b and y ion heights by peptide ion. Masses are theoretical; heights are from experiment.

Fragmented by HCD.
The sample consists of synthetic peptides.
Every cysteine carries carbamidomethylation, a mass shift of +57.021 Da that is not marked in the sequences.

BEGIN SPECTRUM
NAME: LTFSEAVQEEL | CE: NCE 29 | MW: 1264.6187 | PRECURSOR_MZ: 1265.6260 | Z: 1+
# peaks
	649.319 | 999 = b(6)
	748.388 | 779 = b(7)
	1005.489 | 410 = b(9)
	876.446 | 310 = b(8)
	1134.531 | 280 = b(10)
	578.282 | 230 = b(5)
	390.187 | 100 = y(3)
	449.239 | 100 = b(4)
	215.139 | 90 = b(2)
	261.145 | 60 = y(2)
END SPECTRUM

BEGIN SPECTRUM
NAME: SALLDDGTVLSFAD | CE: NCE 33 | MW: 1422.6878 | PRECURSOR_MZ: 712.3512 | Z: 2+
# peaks
	205.082 | 999 = y(2)
	272.160 | 849 = b(3)
	134.045 | 330 = y(1)
	159.076 | 330 = b(2)
	352.150 | 230 = y(3)
	385.245 | 210 = b(4)
	872.436 | 200 = b(9)
	773.368 | 180 = b(8)
	500.271 | 160 = b(5)
	439.182 | 90 = y(4)
	615.298 | 90 = b(6)
	552.266 | 70 = y(5)
END SPECTRUM

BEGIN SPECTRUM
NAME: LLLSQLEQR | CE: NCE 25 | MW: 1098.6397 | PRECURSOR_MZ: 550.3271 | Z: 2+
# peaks
	873.479 | 999 = y(7)
	760.395 | 769 = y(6)
	227.175 | 729 = b(2)
	437.243 | 290 = y(7)^2
	545.304 | 180 = y(4)
	673.363 | 180 = y(5)
	432.220 | 140 = y(3)
	340.259 | 130 = b(3)
	303.178 | 80 = y(2)
	493.785 | 80 = y(8)^2
	986.563 | 70 = y(8)
	175.119 | 40 = y(1)
	427.292 | 40 = b(4)
	555.350 | 40 = b(5)
	337.185 | 30 = y(5)^2
	380.701 | 20 = y(6)^2
	668.434 | 20 = b(6)
	797.477 | 10 = b(7)
END SPECTRUM

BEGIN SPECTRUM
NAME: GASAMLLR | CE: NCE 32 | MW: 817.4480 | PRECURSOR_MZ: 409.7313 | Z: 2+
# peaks
	532.328 | 999 = y(4)
	690.397 | 729 = y(6)
	401.287 | 529 = y(3)
	603.365 | 460 = y(5)
	175.119 | 370 = y(1)
	129.066 | 290 = b(2)
	288.203 | 200 = y(2)
	216.098 | 110 = b(3)
	266.667 | 30 = y(4)^2
	287.135 | 20 = b(4)
END SPECTRUM

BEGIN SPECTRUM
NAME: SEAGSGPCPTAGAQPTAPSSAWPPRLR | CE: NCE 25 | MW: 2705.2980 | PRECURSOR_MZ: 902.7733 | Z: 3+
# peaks
	981.021 | 999 = y(19)^2
	1109.563 | 639 = y(21)^2
	1138.074 | 529 = y(22)^2
	718.394 | 330 = y(13)^2
	846.452 | 270 = y(16)^2
	1210.100 | 230 = y(24)^2
	583.825 | 210 = y(10)^2
	217.082 | 190 = b(2)
	1181.590 | 180 = y(23)^2
	1245.619 | 180 = y(25)^2
	881.971 | 160 = y(17)^2
	319.708 | 140 = y(5)^2
	1061.036 | 90 = y(20)^2
	817.942 | 70 = y(15)^2
	288.119 | 60 = b(3)
	782.423 | 60 = y(14)^2
	932.495 | 60 = y(18)^2
	432.173 | 50 = b(5)
	345.140 | 40 = b(4)
	489.194 | 40 = b(6)
	619.344 | 40 = y(11)^2
	746.277 | 40 = b(8)
	412.748 | 30 = y(6)^2
	1271.532 | 30 = b(14)
	175.119 | 20 = y(1)
	669.867 | 20 = y(12)^2
	1015.415 | 20 = b(11)
	638.410 | 10 = y(5)
	944.378 | 10 = b(10)
	1540.670 | 10 = b(17)
END SPECTRUM

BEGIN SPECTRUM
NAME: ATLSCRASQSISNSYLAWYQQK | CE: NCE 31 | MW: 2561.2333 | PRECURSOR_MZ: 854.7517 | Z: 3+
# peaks
	823.410 | 999 = y(6)
	566.293 | 769 = y(4)
	752.373 | 639 = y(5)
	936.494 | 579 = y(7)
	1175.584 | 390 = b(11)
	1062.500 | 320 = b(10)
	403.230 | 290 = y(3)
	147.113 | 250 = y(1)
	531.753 | 250 = b(10)^2
	975.468 | 250 = b(9)
	1099.557 | 230 = y(8)
	275.171 | 220 = y(2)
	732.349 | 210 = b(14)^2
	1387.664 | 200 = y(11)
	173.092 | 170 = b(2)
	847.409 | 160 = b(8)
	1186.589 | 160 = y(9)
	689.340 | 140 = b(6)
	760.377 | 120 = b(7)
	1300.632 | 110 = y(10)
	488.237 | 70 = b(9)^2
	1262.616 | 70 = b(12)
	373.208 | 60 = b(4)
	631.812 | 60 = b(12)^2
	1195.582 | 60 = y(20)^2
	1139.039 | 50 = y(19)^2
	1376.659 | 50 = b(13)
	533.239 | 40 = b(5)
	550.282 | 40 = y(8)^2
	588.296 | 40 = b(11)^2
	688.833 | 40 = b(13)^2
END SPECTRUM

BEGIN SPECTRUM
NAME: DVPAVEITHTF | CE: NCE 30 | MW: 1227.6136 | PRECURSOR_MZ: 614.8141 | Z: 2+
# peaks
	507.766 | 999 = y(9)^2
	846.436 | 190 = y(7)
	747.367 | 160 = y(6)
	1014.525 | 140 = y(9)
	917.473 | 110 = y(8)
	215.103 | 100 = b(2)
	404.193 | 90 = y(3)
	505.241 | 90 = y(4)
	267.134 | 80 = y(2)
	618.325 | 60 = y(5)
	166.086 | 40 = y(1)
	383.193 | 40 = b(4)
	312.155 | 30 = b(3)
END SPECTRUM

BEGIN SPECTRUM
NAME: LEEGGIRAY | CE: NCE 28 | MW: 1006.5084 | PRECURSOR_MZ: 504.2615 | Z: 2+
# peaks
	765.389 | 999 = y(7)
	243.134 | 410 = b(2)
	636.346 | 390 = y(6)
	894.432 | 250 = y(8)
	182.081 | 90 = y(1)
	409.219 | 70 = y(3)
	579.325 | 70 = y(5)
	372.177 | 50 = b(3)
	522.303 | 30 = y(4)
	253.118 | 20 = y(2)
	318.677 | 20 = y(6)^2
	826.442 | 20 = b(8)
	755.405 | 10 = b(7)
END SPECTRUM

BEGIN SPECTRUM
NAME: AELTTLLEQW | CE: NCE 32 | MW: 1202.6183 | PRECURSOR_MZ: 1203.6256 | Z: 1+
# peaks
	629.350 | 999 = b(6)
	314.171 | 891 = b(3)
	516.266 | 630 = b(5)
	201.087 | 492 = b(2)
	415.219 | 461 = b(4)
	333.156 | 384 = y(2)
	742.435 | 353 = b(7)
	205.097 | 338 = y(1)
	871.477 | 154 = b(8)
	462.198 | 77 = y(3)
END SPECTRUM

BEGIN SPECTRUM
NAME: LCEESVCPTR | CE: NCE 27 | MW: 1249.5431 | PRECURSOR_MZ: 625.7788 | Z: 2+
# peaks
	977.436 | 999 = y(8)
	274.122 | 509 = b(2)
	848.393 | 430 = y(7)
	719.350 | 390 = y(6)
	533.250 | 380 = y(4)
	373.219 | 310 = y(3)
	569.237 | 280 = y(9)^2
	632.318 | 170 = y(5)
	403.165 | 130 = b(3)
	1137.466 | 100 = y(9)
	532.207 | 70 = b(4)
	175.119 | 40 = y(1)
	619.239 | 20 = b(5)
	718.308 | 20 = b(6)
	878.338 | 10 = b(7)
END SPECTRUM

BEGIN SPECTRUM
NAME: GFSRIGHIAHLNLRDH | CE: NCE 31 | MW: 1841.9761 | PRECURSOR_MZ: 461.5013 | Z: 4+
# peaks
	452.741 | 999 = y(7)^2
	156.077 | 969 = y(1)
	378.201 | 969 = b(7)^2
	488.260 | 848 = y(8)^2
	654.332 | 636 = y(5)
	384.212 | 605 = y(6)^2
	755.395 | 605 = b(7)
	540.289 | 545 = y(4)
	544.802 | 515 = y(9)^2
	767.416 | 454 = y(6)
	538.791 | 394 = b(10)^2
	618.336 | 394 = b(6)
	435.239 | 272 = b(12)^3
	448.230 | 242 = b(4)
	470.262 | 242 = b(9)^2
	563.310 | 242 = b(15)^3
	409.223 | 212 = y(10)^3
	434.743 | 212 = b(8)^2
	363.537 | 182 = y(9)^3
	561.314 | 182 = b(5)
	939.516 | 182 = b(9)
	271.104 | 91 = y(2)
	327.670 | 91 = y(5)^2
	359.530 | 91 = b(10)^3
	517.959 | 91 = y(13)^3
	613.331 | 91 = y(10)^2
	904.475 | 91 = y(7)
	224.619 | 61 = b(4)^2
	270.648 | 61 = y(4)^2
	302.163 | 61 = y(7)^3
	325.842 | 61 = y(8)^3
	641.842 | 61 = y(11)^2
	868.479 | 61 = b(8)
	975.512 | 61 = y(8)
	595.333 | 30 = b(11)^2
	652.355 | 30 = b(12)^2
	698.384 | 30 = y(12)^2
END SPECTRUM

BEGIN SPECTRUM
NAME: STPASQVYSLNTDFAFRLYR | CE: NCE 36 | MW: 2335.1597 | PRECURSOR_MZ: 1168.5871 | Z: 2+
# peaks
	972.541 | 999 = y(7)
	175.119 | 679 = y(1)
	1074.547 | 629 = y(18)^2
	451.266 | 200 = y(3)
	357.177 | 190 = b(4)
	338.182 | 160 = y(2)
	990.502 | 160 = y(16)^2
	671.336 | 120 = b(7)
	833.423 | 110 = y(13)^2
	444.209 | 100 = b(5)
	572.267 | 100 = b(6)
	754.436 | 100 = y(5)
	1188.616 | 90 = y(9)
	1125.071 | 80 = y(19)^2
	1892.965 | 80 = y(15)
	751.891 | 70 = y(12)^2
END SPECTRUM